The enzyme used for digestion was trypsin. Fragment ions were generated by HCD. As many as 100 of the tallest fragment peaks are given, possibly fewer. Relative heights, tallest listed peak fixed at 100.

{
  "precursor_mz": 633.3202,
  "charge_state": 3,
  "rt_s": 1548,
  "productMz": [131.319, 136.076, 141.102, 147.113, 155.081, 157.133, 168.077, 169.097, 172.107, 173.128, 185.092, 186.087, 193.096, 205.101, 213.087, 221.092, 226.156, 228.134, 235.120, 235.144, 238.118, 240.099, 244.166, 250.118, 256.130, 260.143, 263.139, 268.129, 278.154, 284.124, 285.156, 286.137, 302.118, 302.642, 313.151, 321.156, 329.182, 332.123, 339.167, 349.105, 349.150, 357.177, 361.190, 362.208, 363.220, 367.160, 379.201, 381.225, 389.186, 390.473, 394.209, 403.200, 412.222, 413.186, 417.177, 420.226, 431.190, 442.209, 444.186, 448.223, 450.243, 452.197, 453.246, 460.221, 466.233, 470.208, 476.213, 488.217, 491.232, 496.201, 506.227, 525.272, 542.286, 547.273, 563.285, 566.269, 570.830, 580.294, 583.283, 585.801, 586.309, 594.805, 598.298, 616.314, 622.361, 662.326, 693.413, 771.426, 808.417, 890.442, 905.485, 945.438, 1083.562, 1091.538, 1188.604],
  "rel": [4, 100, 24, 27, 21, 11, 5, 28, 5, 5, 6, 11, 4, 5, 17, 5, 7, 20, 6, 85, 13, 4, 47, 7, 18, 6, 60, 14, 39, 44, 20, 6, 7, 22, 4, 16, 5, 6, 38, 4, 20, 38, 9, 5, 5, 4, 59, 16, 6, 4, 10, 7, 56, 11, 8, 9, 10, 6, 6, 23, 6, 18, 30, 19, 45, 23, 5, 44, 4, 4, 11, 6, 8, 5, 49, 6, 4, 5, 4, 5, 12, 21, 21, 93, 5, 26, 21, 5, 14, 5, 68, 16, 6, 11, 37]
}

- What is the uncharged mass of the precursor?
  It comes to 1896.939 Da, via (m/z − 1.00728) × 3.

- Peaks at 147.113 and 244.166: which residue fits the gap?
  The spacing of 97.053 matches proline (P), whose residue mass is 97.053.

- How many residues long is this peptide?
  Peptide length = 17 residues.

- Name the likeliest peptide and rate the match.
  VYVQGYPGEPDAQLHPK
ID confidence: almost certain

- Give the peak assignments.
  Imm-Y 136.076, a2 235.144, y8 905.485, b2 263.139, y2 244.166, PGE internal 284.124, y11 1188.604, y8++ 453.246, y1 147.113, PDAQLH internal 662.326, y11++ 594.805, QGY internal 349.150, VQG internal 285.156, y3 381.225, y10 1091.538, y2-H2O 226.156, AQLH internal 450.243, y5 622.361, y11-H2O++ 585.801, b3 362.208, PGEPD internal 496.201

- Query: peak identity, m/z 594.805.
  For m/z 594.805, the assignment is y11++: the last 11 residues (PGEPDAQLHPK), charge 2+.